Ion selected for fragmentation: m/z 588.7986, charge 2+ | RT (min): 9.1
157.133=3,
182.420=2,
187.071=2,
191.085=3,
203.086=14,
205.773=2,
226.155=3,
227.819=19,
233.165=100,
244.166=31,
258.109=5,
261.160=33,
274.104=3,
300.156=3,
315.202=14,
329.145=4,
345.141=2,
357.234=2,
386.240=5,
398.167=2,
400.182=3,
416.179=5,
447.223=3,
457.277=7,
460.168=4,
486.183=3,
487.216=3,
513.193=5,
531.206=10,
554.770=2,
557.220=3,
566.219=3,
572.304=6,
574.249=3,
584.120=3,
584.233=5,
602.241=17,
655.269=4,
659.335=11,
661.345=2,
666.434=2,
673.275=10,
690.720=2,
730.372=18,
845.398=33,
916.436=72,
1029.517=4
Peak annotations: 244.166 [y2] | 315.202 [y3] | 386.240 [y4] | 457.277 [y5] | 572.304 [y6] | 659.335 [y7] | 730.372 [y8] | 845.398 [y9] | 916.436 [y10] | 1029.517 [y11] | 261.160 [b2] | 447.223 [b4] | 226.155 [y2-H2O] | 233.165 [a2] | 187.071 [int AD] | 258.109 [int ADA] | 274.104 [int DAS] | 300.156 [int LAD] | 329.145 [int DAAA] | 345.141 [int ADAS]
Assignment: FLADASDAAAPK 99%
PTMs: none
Elemental formula: C52H81N13O18
Error: +0.3 ppm
Backbone bonds with an ion: 10 of 11
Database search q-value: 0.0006
Order taken from the database: P11-K12

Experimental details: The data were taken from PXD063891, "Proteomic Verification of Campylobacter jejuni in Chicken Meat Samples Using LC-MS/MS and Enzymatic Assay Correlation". Sample conditions: material: bacterial colonies isolated from retail chicken meat; medium: selective agar, microaerobic, 37 °C; extract: whole-cell lysate, in-gel trypsin digest. Enzyme used for proteolysis: trypsin. Spectra from Orbitrap Exploris 240.